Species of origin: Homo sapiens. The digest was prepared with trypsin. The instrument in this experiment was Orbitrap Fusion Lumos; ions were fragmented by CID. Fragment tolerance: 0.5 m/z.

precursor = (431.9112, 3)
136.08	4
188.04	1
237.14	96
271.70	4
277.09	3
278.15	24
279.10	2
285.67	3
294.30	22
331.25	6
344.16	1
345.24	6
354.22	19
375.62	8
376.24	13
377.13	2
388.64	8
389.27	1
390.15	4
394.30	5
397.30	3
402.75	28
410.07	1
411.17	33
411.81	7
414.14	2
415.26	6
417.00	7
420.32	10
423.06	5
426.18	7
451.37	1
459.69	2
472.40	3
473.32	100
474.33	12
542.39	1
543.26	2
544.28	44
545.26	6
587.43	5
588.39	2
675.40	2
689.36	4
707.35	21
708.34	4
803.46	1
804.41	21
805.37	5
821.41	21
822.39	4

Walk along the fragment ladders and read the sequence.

Charge 3+ and m/z 431.9112 put the neutral mass of the precursor at 1292.712 Da.

Beginning at water plus a proton (19.018), read the y ions from the C-terminus:
y1 376.24: +357.22 = K(+229.16)
y2 473.32: +97.08 = P
y3 587.43: +114.11 = N
Delta mass, final y ion to intact peptide (MH+): 706.29 = a gap (residues unknown)

b ions, from the N-terminus, starting at a proton (1.007):
b1 344.16: +343.15 = N with the terminal +229.16
b2 415.26: +71.10 = A
b3 544.28: +129.02 = E
b4 707.35: +163.07 = Y
b5 821.41: +114.06 = N
Spacing between the final b ion and MH+ minus water: 454.30 = a gap, perhaps K(+229.16) + P

The peptide that matches is [TMT6plex]-NAEYNPK[TMT6plex], with a calculated mass of 1292.713 Da.

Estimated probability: 99%
Peak labels: Y immonium at 136.08, y2^2 at 237.14, y3^2 at 294.30, b1 at 344.16, b4-H2O^2 at 345.24, b4^2 at 354.22, y4^2 at 375.62, y1 at 376.24, y1+i at 377.13, b2-H2O at 397.30, b5^2 at 411.17, b2 at 415.26, y2 at 473.32, y2+i at 474.33, b3 at 544.28, b3+i at 545.26, y3 at 587.43, y3+i at 588.39, b4-H2O at 689.36, b4 at 707.35, b4+i at 708.34, b5-NH3 at 804.41, b5-NH3+i at 805.37, b5 at 821.41, b5+i at 822.39